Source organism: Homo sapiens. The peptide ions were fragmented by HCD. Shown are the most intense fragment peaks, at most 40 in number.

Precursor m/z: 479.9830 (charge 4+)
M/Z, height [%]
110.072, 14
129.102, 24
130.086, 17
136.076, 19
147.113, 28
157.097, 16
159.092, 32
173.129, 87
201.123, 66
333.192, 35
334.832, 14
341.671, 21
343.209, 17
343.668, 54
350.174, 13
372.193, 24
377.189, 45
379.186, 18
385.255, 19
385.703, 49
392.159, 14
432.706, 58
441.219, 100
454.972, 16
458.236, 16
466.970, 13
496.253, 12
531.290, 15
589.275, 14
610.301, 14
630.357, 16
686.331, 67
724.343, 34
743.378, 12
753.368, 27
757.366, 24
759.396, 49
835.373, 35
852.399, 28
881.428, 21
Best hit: KEVHGMAQPSQNNYWK (prob. 99%)
Modifications: none | Formula: C84H125N25O25S | Calculated mass: 1915.8999 Da | From protein: Stromal cell-derived factor 2 (SDF2, Q99470) | Taxon: Homo sapiens | Precursor neutral mass: 1915.903 Da | Order not fixed by the main ion series: K1-M6, P9-S10
Identified fragments:
| m/z | ion |
|---|---|
| 110.072 | H immonium |
| 129.102 | y(1)-H2O |
| 130.086 | y(1)-NH3 |
| 136.076 | Y immonium |
| 147.113 | y(1) |
| 159.092 | W immonium |
| 333.192 | y(2) |
| 341.671 | b(6)(2+) |
| 377.189 | b(7)(2+) |
| 392.159 | internal NNY |
| 432.706 | b(8)-NH3(2+) |
| 441.219 | b(8)(2+) |
| 496.253 | y(3) |
| 610.301 | y(4) |
| 724.343 | y(5) |
| 753.368 | b(7) |
| 835.373 | y(6)-NH3 |
| 852.399 | y(6) |
| 881.428 | b(8) |